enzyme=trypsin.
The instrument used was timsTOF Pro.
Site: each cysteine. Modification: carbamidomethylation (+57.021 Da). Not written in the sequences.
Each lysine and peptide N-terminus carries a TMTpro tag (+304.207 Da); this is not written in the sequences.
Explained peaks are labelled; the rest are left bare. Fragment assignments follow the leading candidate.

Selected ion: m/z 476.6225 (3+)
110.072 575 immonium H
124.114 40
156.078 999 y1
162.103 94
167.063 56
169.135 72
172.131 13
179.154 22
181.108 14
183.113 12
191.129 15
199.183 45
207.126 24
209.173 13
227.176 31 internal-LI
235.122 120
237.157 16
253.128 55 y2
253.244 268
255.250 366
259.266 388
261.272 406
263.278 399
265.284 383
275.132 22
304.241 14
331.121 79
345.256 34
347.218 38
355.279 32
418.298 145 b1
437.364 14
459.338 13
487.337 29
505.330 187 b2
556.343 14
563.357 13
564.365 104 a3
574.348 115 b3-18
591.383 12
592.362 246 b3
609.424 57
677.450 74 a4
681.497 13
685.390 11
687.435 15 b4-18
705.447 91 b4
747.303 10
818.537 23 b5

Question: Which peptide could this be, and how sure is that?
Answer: LSSLIILMPH
Posterior probability: 0.99

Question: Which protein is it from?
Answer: Serpin H1 (Serpinh1, Q9Z1W7), residues 263 to 272; it is shared, with other genes numbering 2.

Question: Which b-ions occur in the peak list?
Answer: b1, b2, b3, b4 and b5.

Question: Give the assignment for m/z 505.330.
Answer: m/z 505.330 is due to b2, that is, the first 2 residues (LS), charge 1+.